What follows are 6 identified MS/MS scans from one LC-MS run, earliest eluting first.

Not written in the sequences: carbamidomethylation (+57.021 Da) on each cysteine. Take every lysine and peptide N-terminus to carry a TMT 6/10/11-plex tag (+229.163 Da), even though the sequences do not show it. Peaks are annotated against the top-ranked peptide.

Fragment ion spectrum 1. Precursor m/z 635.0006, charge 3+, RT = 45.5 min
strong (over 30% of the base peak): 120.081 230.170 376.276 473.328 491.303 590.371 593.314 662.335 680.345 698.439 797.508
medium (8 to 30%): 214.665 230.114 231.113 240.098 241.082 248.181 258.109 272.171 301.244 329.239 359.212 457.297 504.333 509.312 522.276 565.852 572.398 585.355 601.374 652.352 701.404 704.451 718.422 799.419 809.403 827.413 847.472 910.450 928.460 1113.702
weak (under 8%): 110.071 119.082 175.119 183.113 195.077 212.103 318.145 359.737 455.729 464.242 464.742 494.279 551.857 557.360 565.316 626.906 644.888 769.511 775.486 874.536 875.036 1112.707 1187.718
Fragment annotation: 120.081 = F immonium; 212.103 = int(TQ-18); 230.114 = int(TQ); 230.170 = cleaved tag; 240.098 = int(QE-18); 258.109 = int(QE); 359.212 = b1; 376.276 = y1; 491.303 = y2; 494.279 = a2; 522.276 = b2; 565.316 = a3; 590.371 = y3; 593.314 = b3; 652.352 = a4; 662.335 = b4-18; 680.345 = b4; 701.404 = y4-17; 718.422 = y4; 799.419 = a5; 809.403 = b5-18; 827.413 = b5; 847.472 = y5; 910.450 = b6-18; 928.460 = b6
Putative peptide: EYASFTQEQVDK - firm, 99%
Chemical formula: C79[13C]8H133N17[15N]2O28 | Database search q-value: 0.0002
Looks chimeric with: VQQLVPK, 2+, precursor 635.42. Ions: 457.297 = b2; 473.328 = y2; 572.398 = y3; 585.355 = b3; 698.439 = b4; 797.508 = b5

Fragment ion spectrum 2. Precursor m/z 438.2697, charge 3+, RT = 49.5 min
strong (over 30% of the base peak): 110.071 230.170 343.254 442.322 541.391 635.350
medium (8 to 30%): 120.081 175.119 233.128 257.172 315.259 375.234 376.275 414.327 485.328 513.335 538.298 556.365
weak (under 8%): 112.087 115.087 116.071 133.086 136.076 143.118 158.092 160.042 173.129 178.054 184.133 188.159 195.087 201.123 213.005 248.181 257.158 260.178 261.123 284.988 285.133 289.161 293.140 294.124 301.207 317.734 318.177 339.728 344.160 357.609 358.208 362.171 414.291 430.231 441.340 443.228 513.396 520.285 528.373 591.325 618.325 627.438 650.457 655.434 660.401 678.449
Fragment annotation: 110.071 = H immonium; 112.087 = R-17 immonium; 136.076 = Y immonium; 158.092 = y1-17; 173.129 = int(TV-28); 175.119 = y1; 201.123 = int(TV); 230.170 = cleaved tag; 233.128 = int(PY-28); 257.158 = y2-17; 261.123 = int(PY); 315.259 = a1; 318.177 = y5^2+; 339.728 = b4^2+; 343.254 = b1; 344.160 = int(PYT-18); 358.208 = y3-17; 362.171 = int(PYT); 375.234 = y3; 414.327 = a2; 442.322 = b2; 513.396 = a3; 520.285 = y4-18; 538.298 = y4; 541.391 = b3; 618.325 = y5-17; 635.350 = y5; 650.457 = a4; 678.449 = b4
Putative peptide: LVVHPYTVR - firm, 99%
Chemical formula: C59[13C]4H102N15[15N]O14 | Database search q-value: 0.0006
Looks chimeric with: AIAAVFHK, 3+, precursor 438.95. Ions: 376.275 = y1; 414.291 = b2; 485.328 = b3; 513.335 = y2; 556.365 = b4; 655.434 = b5; 660.401 = y3

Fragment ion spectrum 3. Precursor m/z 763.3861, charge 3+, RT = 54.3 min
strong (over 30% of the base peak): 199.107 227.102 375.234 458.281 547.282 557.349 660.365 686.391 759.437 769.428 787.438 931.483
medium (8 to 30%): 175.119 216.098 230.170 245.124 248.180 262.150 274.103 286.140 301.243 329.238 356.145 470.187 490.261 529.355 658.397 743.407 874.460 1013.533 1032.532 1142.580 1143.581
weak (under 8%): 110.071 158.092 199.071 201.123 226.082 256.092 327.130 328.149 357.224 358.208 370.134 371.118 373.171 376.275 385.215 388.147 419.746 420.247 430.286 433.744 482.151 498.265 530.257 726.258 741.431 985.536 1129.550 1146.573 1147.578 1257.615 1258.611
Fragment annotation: 158.092 = y1-17; 175.119 = y1; 199.107 = int(TP); 201.123 = int(LS); 216.098 = int(NT); 227.102 = int(PE); 230.170 = cleaved tag; 245.124 = y2-17; 256.092 = int(TGD-18); 262.150 = y2; 274.103 = int(TGD); 286.140 = int(IGD); 301.243 = a1; 328.149 = int(ETP); 329.238 = b1; 356.145 = int(PEE); 357.224 = y3-18; 358.208 = y3-17; 373.171 = int(TGDV); 375.234 = y3; 388.147 = int(NTGD); 430.286 = a2; 458.281 = b2; 470.187 = int(PEEN); 490.261 = y4; 529.355 = a3; 530.257 = y5-17; 547.282 = y5; 557.349 = b3; 658.397 = a4; 660.365 = y6; 686.391 = b4; 741.431 = y7-18; 759.437 = y7; 769.428 = b5-18; 787.438 = b5; 874.460 = y8; 931.483 = y9; 985.536 = a7; 1013.533 = b7; 1032.532 = y10; 1129.550 = y11-17; 1142.580 = b8; 1143.581 = b8 iso1; 1146.573 = y11; 1147.578 = y11 iso1; 1257.615 = y12-18; 1258.611 = y12-18 iso1
Putative peptide: VEVETPEENTGDVIGDLSR - firm, 99%
Chemical formula: C93[13C]4H159N24[15N]O38 | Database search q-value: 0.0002

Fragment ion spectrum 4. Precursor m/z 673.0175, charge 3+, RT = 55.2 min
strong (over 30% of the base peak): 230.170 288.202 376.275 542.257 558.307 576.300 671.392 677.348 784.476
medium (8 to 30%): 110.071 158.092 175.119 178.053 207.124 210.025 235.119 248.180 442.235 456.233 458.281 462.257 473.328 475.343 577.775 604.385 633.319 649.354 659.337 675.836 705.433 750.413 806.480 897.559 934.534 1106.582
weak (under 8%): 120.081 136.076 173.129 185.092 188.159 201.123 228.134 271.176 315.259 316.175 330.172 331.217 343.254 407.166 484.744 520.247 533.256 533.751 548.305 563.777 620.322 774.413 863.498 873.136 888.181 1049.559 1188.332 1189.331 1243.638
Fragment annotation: 110.071 = H immonium; 120.081 = F immonium; 158.092 = y1-17; 173.129 = int(TV-28); 175.119 = y1; 201.123 = int(TV); 207.124 = int(PH-28); 230.170 = cleaved tag; 235.119 = int(PH); 271.176 = y2-17; 288.202 = y2; 331.217 = b1; 407.166 = int(PHGD); 456.233 = b6^2+; 462.257 = b2; 484.744 = b7^2+; 533.256 = b8-18^2+; 542.257 = b8^2+; 548.305 = a3; 576.300 = b3; 577.775 = b9^2+; 649.354 = a4; 659.337 = b4-18; 675.836 = b11-18^2+; 677.348 = b4; 750.413 = y6; 863.498 = y7; 934.534 = y8; 1049.559 = y9; 1106.582 = y10; 1243.638 = y11
Putative peptide: TMNTPHGDAITVFDLR - firm, 99%
Chemical formula: C85[13C]4H142N23[15N]O27S | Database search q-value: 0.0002
Looks chimeric with: NVDIILNAQTTEVK, 3+, precursor 672.73. Ions: 376.275 = y1; 475.343 = y2; 558.307 = b3; 604.385 = y3; 671.392 = b4; 705.433 = y4; 784.476 = b5; 806.480 = y5; 897.559 = b6

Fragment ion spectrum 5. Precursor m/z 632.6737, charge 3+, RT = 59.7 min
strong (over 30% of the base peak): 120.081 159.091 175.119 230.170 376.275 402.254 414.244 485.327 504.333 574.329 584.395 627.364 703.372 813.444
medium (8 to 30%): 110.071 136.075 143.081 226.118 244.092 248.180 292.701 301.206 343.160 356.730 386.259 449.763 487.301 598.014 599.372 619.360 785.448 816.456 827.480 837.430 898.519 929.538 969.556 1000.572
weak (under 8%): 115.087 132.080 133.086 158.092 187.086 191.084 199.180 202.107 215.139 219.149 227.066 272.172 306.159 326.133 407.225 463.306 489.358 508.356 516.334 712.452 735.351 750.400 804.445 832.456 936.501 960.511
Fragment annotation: 120.081 = F immonium; 159.091 = W immonium; 226.118 = int(PQ); 230.170 = cleaved tag; 244.092 = int(DQ); 301.206 = b1; 376.275 = y1; 402.254 = b2; 504.333 = y2; 599.372 = a4; 619.360 = y3; 627.364 = b4; 750.400 = y4; 785.448 = a5; 813.444 = b5; 837.430 = y5; 936.501 = y6; 960.511 = b6
Putative peptide: ATPQWFVSMDQK - firm, 99%
Chemical formula: C81[13C]8H136N18[15N]2O23S | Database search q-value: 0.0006
Looks chimeric with: GVVVQDAALLESGAAIR, 3+, precursor 633.37. Ions: 175.119 = y1; 386.259 = b2; 485.327 = b3; 487.301 = y5; 574.329 = y6; 584.395 = b4; 703.372 = y7; 712.452 = b5; 816.456 = y8; 827.480 = b6; 898.519 = b7; 929.538 = y9; 969.556 = b8; 1000.572 = y10

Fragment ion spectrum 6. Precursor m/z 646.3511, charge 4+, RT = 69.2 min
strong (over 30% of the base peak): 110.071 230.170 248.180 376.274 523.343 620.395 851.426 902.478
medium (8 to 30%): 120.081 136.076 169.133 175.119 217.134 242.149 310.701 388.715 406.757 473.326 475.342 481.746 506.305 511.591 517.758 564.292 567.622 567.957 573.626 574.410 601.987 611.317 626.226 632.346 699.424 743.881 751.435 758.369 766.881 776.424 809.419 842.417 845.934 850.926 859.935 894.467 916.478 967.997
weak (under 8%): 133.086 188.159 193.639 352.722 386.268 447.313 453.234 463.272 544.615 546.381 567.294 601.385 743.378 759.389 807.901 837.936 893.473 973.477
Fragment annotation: 120.081 = F immonium; 193.639 = b1^2+; 230.170 = cleaved tag; 310.701 = y3^2+; 376.274 = y1; 386.268 = b1; 388.715 = b4^2+; 453.234 = b5^2+; 511.591 = b10^3+; 517.758 = b6^2+; 523.343 = y2; 544.615 = b11^3+; 567.294 = b7^2+; 573.626 = b12^3+; 611.317 = b13^3+; 620.395 = y3; 751.435 = y4; 758.369 = b10-17^2+; 766.881 = b10^2+; 776.424 = b4; 807.901 = b11-17^2+; 850.926 = b12-18^2+; 851.426 = b12-17^2+; 859.935 = b12^2+; 916.478 = b13^2+; 973.477 = b14-17^2+
Putative peptide: RFQDEEVQRDVSIMPFK - firm, 99%
Chemical formula: C109[13C]8H186N28[15N]2O33S | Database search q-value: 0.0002

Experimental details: The digesting enzyme was trypsin.